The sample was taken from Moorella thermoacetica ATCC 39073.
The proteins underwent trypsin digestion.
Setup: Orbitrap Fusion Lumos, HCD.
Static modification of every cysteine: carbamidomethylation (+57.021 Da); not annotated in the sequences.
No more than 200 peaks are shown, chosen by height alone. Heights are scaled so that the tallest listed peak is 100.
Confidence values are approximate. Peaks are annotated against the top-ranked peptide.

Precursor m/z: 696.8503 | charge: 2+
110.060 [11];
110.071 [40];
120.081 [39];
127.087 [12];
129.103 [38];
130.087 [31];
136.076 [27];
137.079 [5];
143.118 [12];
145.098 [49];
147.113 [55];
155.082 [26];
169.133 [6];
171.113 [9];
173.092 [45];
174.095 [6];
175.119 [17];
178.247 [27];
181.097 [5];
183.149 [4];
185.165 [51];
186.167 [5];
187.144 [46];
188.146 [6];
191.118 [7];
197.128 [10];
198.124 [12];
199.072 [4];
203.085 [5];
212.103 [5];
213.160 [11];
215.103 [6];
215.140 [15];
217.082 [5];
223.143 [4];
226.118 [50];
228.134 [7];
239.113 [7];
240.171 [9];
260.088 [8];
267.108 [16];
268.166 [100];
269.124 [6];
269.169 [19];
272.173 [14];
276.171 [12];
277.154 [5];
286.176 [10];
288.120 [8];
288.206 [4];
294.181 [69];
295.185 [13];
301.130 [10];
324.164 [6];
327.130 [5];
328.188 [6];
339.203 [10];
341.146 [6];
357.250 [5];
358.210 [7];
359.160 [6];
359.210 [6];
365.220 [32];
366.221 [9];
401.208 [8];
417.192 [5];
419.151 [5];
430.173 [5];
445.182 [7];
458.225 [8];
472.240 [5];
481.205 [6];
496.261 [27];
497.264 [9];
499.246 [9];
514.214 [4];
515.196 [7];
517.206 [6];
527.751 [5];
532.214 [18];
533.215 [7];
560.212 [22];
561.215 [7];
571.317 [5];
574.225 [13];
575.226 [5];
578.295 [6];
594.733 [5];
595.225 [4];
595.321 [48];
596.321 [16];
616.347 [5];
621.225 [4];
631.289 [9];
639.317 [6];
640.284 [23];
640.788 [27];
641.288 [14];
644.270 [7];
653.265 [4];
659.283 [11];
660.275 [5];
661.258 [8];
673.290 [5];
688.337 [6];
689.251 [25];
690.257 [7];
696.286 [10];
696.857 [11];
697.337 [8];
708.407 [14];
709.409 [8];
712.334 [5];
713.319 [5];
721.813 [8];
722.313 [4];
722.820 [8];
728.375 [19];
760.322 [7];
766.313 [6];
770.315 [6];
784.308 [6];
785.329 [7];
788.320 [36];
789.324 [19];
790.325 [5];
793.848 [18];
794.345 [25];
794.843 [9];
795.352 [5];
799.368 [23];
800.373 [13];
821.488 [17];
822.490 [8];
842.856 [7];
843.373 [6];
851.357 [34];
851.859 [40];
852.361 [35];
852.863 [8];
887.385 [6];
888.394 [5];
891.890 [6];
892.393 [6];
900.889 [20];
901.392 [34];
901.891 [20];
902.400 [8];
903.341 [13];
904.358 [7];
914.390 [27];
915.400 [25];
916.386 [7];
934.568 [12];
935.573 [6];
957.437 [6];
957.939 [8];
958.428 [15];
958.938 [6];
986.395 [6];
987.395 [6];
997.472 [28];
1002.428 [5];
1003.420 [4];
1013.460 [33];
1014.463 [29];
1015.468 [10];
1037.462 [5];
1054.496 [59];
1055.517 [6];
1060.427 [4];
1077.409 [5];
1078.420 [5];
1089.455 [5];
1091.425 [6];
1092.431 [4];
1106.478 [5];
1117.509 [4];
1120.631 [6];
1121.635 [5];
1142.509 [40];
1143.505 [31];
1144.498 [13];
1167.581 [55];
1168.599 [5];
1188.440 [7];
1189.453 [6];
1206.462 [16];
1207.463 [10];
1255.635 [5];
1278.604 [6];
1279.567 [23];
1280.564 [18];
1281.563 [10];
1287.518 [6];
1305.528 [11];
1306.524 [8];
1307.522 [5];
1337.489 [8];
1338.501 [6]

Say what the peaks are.
m/z 136.076: immonium Y
m/z 137.079: immonium Y+i
m/z 175.119: y1
m/z 198.124: a2
m/z 226.118: b2
m/z 339.203: b3
m/z 499.246: y8(2+)
m/z 527.751: y9(2+)
m/z 639.317: y11-18(2+)
m/z 688.337: prec-17(2+)
m/z 728.375: y5
m/z 997.472: y8
m/z 1037.462: y9-17
m/z 1054.496: y9
m/z 1055.517: b10
m/z 1167.581: y10
m/z 1278.604: y11-17

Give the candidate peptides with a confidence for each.
PQLGPGDLNYYR (confidence 0.99)

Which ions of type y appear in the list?
y1, y5, y8, y9 and y10.

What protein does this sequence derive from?
Beta-mannanase-like protein (Moth_2139, Q2RGK8), residues 141 to 152 (not unique: other genes encoding it, 2).

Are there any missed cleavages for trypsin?
Zero missed sites.